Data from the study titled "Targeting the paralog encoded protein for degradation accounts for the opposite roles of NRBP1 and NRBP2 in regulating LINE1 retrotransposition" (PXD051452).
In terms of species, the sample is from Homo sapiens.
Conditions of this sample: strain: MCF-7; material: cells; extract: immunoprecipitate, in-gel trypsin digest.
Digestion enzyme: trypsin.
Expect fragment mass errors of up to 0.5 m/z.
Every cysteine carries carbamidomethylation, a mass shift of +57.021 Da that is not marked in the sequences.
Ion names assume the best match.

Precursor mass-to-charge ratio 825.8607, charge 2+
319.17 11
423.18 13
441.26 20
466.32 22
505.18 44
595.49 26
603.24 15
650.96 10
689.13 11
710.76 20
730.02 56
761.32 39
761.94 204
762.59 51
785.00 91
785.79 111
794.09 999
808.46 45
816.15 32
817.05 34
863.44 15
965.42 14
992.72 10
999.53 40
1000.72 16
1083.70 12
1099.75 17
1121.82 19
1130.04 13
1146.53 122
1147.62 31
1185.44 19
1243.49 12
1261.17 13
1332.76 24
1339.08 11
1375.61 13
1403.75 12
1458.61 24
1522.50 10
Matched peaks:
* 466.32 = y4
* 595.49 = y5
* 999.53 = y9
* 1146.53 = y10
* 761.94 = y13++
* 505.18 = b4
* 1332.76 = b11
* 817.05 = precursor-H2O++
* 1000.72 = y9 iso1
* 1147.62 = y10 iso1
Interpretation: KM(ox)NDFGM(ox)AEEFATK [very strong, 99%]
Formula: C70H107N17O25S2
Theoretical neutral mass: 1649.7065 Da
Matched intensity: 24%
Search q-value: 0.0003
From protein: Protein TANC2 (TANC2, Q9HCD6)
Observed mass: 1649.707 Da